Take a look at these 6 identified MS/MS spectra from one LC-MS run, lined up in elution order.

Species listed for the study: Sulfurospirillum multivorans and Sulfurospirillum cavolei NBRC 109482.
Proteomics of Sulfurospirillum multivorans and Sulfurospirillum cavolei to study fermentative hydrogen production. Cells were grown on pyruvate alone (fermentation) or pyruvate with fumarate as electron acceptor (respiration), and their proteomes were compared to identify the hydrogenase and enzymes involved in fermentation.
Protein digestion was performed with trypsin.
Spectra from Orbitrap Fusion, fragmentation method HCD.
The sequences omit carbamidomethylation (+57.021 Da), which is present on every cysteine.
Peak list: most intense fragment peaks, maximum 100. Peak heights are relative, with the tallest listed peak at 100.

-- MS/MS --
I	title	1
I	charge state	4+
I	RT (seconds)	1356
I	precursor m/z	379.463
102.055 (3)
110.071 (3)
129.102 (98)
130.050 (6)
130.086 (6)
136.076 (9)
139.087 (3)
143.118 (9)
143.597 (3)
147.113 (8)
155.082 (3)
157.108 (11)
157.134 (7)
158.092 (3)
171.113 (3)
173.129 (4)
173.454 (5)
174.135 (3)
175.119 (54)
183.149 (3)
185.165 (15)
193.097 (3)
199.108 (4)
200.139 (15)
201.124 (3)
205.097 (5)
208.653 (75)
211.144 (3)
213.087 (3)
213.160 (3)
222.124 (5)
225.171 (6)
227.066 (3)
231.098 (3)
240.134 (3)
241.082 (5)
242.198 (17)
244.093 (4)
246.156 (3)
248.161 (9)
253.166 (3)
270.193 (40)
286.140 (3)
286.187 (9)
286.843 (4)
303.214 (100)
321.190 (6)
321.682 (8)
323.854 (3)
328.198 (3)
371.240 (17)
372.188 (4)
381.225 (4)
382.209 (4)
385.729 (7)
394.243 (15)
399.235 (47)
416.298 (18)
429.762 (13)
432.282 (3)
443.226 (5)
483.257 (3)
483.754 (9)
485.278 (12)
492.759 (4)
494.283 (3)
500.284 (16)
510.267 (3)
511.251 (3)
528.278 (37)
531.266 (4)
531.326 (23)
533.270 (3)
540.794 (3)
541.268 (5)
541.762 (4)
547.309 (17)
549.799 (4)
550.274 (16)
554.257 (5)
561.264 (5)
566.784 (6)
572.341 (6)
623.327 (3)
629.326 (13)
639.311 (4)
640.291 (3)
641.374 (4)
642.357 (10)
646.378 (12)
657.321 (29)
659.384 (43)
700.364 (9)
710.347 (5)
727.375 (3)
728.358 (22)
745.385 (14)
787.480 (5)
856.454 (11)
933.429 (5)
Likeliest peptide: VAVIAKDEKADEAR, probability 0.90
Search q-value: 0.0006
Protein's organism: Sulfurospirillum multivorans
Peak annotations: Imm-E at 102.06, a2 at 143.12, y1-H2O at 157.11, y1-NH3 at 158.09, b2 at 171.11, y1 at 175.12, y2 at 246.16, y9(2+) at 531.27, y5 at 561.26, y10(2+) at 566.78, y11(2+) at 623.33, y8 at 933.43

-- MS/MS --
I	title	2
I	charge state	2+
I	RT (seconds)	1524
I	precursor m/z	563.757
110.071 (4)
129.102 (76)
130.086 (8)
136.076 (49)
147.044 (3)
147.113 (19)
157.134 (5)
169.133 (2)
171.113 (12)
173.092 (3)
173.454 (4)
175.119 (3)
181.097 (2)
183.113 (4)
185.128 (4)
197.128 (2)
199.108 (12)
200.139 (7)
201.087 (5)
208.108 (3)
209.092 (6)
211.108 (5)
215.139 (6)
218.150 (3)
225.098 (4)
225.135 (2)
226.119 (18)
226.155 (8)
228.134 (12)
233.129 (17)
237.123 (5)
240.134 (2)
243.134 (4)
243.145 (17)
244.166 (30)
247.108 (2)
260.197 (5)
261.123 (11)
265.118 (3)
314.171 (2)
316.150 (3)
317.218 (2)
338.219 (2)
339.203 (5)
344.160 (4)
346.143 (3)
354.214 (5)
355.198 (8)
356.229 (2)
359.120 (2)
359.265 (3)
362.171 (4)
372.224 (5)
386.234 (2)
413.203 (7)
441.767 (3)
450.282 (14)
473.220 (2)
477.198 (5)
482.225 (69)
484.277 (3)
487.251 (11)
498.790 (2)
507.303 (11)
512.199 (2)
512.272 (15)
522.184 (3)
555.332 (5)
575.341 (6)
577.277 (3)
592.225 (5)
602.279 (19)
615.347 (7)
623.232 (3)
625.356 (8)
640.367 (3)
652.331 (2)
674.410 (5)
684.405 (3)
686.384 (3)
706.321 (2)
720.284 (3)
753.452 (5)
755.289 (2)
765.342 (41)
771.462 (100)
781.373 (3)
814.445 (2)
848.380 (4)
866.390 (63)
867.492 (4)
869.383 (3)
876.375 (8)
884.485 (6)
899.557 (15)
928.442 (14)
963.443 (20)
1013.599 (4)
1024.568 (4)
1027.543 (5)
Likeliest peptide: YPTYDDQPK, probability 0.99
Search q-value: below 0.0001
Protein's organism: Sulfurospirillum multivorans
Peak annotations: y1-H2O at 129.10, y1-NH3 at 130.09, Imm-Y at 136.08, y1 at 147.11, int PT-CO at 171.11, int PT-H2O at 181.10, int PT at 199.11, int QP at 226.12, y2-H2O at 226.16, a2 at 233.13, int TY-CO at 237.12, y2 at 244.17, int TY-H2O at 247.11, b2 at 261.12, int TY at 265.12, b3-H2O at 344.16, y3-H2O at 354.21, y3-NH3 at 355.20, int DDQ at 359.12, b3 at 362.17, y3 at 372.22, y8-H2O(2+) at 473.22, int PTYD at 477.20, y8(2+) at 482.23, y4 at 487.25, int YDDQ at 522.18, int PTYDD at 592.23, y5 at 602.28, int PTYDDQ at 720.28, b6 at 755.29, y6 at 765.34, y7-H2O at 848.38, y7 at 866.39, y8 at 963.44
Further peaks fit a co-eluting peptide: INKPVSEVIK/2 at m/z 563.85, with b2 at 228.13, y2 at 260.20, b3 at 356.23, y3 at 359.27, y5 at 575.34, y6 at 674.41, y7 at 771.46, b8 at 867.49, y8 at 899.56, y9 at 1013.60

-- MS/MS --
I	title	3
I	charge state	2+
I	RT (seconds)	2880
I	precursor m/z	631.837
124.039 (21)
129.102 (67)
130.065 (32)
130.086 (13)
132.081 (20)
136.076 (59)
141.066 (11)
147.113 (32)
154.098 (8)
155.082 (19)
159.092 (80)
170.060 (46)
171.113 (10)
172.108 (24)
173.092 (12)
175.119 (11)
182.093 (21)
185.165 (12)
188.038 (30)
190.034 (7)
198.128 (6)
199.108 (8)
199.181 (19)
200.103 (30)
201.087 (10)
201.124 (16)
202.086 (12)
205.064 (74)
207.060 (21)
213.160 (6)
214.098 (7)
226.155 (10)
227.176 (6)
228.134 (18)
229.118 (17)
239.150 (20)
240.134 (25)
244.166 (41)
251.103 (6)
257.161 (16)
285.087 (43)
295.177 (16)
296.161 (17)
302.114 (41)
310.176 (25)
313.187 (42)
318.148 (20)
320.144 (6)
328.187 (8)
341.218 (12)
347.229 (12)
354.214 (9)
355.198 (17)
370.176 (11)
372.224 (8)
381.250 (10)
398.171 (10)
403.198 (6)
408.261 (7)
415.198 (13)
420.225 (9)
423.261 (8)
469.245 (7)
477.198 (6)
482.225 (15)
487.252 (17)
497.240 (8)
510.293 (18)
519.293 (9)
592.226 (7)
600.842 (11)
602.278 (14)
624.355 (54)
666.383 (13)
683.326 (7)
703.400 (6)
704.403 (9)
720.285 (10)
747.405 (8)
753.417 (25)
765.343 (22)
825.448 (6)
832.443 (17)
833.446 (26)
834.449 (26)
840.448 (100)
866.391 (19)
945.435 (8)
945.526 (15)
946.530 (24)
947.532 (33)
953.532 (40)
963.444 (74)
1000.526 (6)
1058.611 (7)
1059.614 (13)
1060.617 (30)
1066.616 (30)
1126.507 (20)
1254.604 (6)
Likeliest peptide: GM[+15.9949]IIENELSLK, probability 0.90
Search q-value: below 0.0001
Protein's organism: Sulfurospirillum multivorans
Peak annotations: y1-H2O at 129.10, y1-NH3 at 130.09, b2-CH4SO at 141.07, y1 at 147.11, b2 at 205.06, b3 at 318.15, y3 at 347.23, y6 at 703.40, y7 at 832.44, y8 at 945.53, y9 at 1058.61
Further peaks fit a co-eluting peptide: WDLVQKYPTYDDQPK/3 at m/z 632.64, with y2 at 244.17, b2 at 302.11, y3 at 372.22, b3 at 415.20, y4 at 487.25, y5 at 602.28, y6 at 765.34, y7 at 866.39, y8 at 963.44, y9 at 1126.51, y10 at 1254.60

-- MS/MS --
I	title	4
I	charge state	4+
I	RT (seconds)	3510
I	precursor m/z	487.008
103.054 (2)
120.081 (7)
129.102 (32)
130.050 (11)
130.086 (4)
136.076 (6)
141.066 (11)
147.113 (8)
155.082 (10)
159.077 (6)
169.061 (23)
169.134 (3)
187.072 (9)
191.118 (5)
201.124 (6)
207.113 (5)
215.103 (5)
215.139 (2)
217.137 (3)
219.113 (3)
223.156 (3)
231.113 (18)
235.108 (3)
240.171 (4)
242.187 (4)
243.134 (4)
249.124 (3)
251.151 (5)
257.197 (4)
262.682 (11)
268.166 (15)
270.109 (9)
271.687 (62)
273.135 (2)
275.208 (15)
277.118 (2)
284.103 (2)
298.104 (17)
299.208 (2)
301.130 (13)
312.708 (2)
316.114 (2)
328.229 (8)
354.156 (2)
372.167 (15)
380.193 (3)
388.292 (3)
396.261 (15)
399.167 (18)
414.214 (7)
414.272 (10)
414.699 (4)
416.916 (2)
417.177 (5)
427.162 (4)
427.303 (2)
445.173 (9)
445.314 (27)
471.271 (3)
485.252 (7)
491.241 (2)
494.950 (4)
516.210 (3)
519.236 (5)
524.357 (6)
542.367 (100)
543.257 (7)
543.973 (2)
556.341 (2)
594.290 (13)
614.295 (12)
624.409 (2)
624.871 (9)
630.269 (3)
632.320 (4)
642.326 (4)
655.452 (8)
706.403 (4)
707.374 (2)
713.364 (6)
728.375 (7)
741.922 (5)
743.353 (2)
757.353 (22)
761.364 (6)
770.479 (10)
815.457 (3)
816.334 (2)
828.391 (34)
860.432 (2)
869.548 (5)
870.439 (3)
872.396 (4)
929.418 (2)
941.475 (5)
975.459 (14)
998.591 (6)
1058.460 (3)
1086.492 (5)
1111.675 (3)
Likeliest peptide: EGEFAYHIEVDLPGIKK, probability 0.99
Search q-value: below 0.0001
Protein's organism: Sulfurospirillum multivorans
Peak annotations: Imm-F at 120.08, y1-H2O at 129.10, y1-NH3 at 130.09, Imm-Y at 136.08, y1 at 147.11, int PG at 155.08, a2 at 159.08, b2-H2O at 169.06, b2 at 187.07, int FA-CO at 191.12, int AY-CO at 207.11, int VD at 215.10, int IE-CO at 215.14, int FA at 219.11, int HI-CO at 223.16, int AY at 235.11, int IK at 242.19, int IE at 243.13, int EF-CO at 249.12, int HI at 251.15, y2-H2O at 257.20, int LPG at 268.17, y5(2+) at 271.69, int YH-CO at 273.14, y2 at 275.21, int EF at 277.12, b3-H2O at 298.10, int GIK at 299.21, int YH at 301.13, b3 at 316.11, y6(2+) at 328.23, int AYH at 372.17, int HIE at 380.19, y3 at 388.29, int PGIK at 396.26, int YHI at 414.21, y11(3+) at 416.92, y4-H2O at 427.30, b4-H2O at 445.17, y4 at 445.31, y12(3+) at 471.27, int AYHI at 485.25, y13(3+) at 494.95, b5-H2O at 516.21, int FAYH at 519.24, y5 at 542.37, int YHIE at 543.26, y14(3+) at 543.97, y10(2+) at 556.34, y11(2+) at 624.87, y6 at 655.45, y12(2+) at 706.40, y13(2+) at 741.92, y7 at 770.48, y14(2+) at 815.46, b7-H2O at 816.33, y8 at 869.55, b8-H2O at 929.42, y9 at 998.59, b9-H2O at 1058.46, y10 at 1111.68

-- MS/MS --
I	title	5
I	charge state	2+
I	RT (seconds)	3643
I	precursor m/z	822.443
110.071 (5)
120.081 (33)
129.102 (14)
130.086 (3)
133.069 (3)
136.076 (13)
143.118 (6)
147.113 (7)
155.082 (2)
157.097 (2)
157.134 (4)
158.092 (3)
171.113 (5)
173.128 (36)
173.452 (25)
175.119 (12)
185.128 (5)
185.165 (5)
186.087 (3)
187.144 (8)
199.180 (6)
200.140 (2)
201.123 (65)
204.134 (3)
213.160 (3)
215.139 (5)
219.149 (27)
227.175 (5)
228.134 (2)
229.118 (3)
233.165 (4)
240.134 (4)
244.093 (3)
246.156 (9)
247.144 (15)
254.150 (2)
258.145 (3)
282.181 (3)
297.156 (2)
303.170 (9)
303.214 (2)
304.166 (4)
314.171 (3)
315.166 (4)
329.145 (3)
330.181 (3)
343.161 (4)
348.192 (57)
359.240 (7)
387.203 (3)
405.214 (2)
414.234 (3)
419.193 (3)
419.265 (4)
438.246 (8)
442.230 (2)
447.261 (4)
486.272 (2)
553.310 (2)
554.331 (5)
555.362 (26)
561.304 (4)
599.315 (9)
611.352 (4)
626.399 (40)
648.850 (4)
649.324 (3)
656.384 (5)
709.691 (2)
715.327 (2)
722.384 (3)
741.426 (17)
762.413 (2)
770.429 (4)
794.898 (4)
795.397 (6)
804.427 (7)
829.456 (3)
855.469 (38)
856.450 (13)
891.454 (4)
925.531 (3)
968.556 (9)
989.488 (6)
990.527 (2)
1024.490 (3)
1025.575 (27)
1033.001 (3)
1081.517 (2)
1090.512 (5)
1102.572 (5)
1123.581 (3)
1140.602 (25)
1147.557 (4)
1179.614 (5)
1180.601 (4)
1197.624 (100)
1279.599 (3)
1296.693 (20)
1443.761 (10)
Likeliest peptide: TVFVGDGINDAPVLAR, probability 0.99
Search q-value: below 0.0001
Peak annotations: Imm-F at 120.08, int VG-CO at 129.10, int GI-CO at 143.12, int VG at 157.10, int LA-CO at 157.13, y1-NH3 at 158.09, int GI at 171.11, a2 at 173.13, y1 at 175.12, int LA at 185.13, int VL-CO at 185.17, int IN-CO at 200.14, b2 at 201.12, int VL at 213.16, int VF-CO at 219.15, int IN at 228.13, y2 at 246.16, int VF at 247.14, int FVG at 304.17, int VGDG at 329.15, b3-H2O at 330.18, int IND at 343.16, b3 at 348.19, y3 at 359.24, int FVGD at 419.19, a4 at 419.27, b4 at 447.26, b5-H2O at 486.27, y5 at 555.36, y12(2+) at 599.32, y6 at 626.40, y13(2+) at 648.85, y14(2+) at 722.38, y7 at 741.43, y8 at 855.47, y9 at 968.56, y10 at 1025.58, y11-NH3 at 1123.58, y11 at 1140.60, y12-H2O at 1179.61, y12-NH3 at 1180.60, y12 at 1197.62, y13 at 1296.69, y14 at 1443.76

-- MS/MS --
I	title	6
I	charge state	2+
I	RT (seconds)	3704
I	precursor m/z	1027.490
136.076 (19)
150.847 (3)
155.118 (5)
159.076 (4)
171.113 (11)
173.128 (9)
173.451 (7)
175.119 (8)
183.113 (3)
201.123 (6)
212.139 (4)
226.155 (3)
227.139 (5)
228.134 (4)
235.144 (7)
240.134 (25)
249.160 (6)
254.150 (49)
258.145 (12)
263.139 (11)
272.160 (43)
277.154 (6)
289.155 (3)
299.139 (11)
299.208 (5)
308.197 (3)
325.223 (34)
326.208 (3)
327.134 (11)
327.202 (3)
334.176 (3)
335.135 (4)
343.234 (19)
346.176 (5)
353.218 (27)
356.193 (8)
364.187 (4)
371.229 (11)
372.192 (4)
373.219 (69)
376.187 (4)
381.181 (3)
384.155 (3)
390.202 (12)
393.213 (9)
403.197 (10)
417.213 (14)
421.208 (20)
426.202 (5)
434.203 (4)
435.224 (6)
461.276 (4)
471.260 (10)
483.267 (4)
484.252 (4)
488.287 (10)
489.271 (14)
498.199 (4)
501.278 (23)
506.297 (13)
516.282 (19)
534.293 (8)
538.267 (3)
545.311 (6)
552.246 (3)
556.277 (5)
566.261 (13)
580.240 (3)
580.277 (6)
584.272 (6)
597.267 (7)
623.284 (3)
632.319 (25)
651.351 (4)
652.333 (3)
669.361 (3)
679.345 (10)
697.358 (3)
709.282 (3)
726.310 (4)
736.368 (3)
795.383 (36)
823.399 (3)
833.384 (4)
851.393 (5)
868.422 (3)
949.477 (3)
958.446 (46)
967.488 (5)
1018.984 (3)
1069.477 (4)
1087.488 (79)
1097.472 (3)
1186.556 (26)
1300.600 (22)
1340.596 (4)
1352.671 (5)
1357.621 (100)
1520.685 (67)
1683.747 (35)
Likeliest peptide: IGTVYYGNVEYYMQPTR, probability 0.99
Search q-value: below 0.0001
Peak annotations: Imm-Y at 136.08, int GT at 159.08, b2 at 171.11, int TV-CO at 173.13, y1 at 175.12, int TV-H2O at 183.11, int TV at 201.12, int VY-CO at 235.14, int GTV-H2O at 240.13, b3-H2O at 254.15, int GTV at 258.15, int VY at 263.14, b3 at 272.16, int YY-CO at 299.14, int YY at 327.13, int YGN at 335.14, a4 at 343.23, int TVY-H2O at 346.18, b4-H2O at 353.22, y3-NH3 at 356.19, int TVY at 364.19, b4 at 371.23, y3 at 373.22, int YYG at 384.16, int GTVY at 421.21, int VYY at 426.20, int YGNV at 434.20, y4-H2O at 483.27, y4-NH3 at 484.25, int YYGN at 498.20, y4 at 501.28, a5 at 506.30, b5-H2O at 516.28, b5 at 534.29, y5 at 632.32, a6 at 669.36, b6-H2O at 679.35, b6 at 697.36, b7-H2O at 736.37, y6 at 795.38, b8-NH3 at 851.39, b8 at 868.42, b9-H2O at 949.48, y7 at 958.45, b9 at 967.49, precursor-NH3(2+) at 1018.98, y8-H2O at 1069.48, y8 at 1087.49, y9 at 1186.56, y10 at 1300.60, y11-NH3 at 1340.60, y11 at 1357.62, y12 at 1520.69, y13 at 1683.75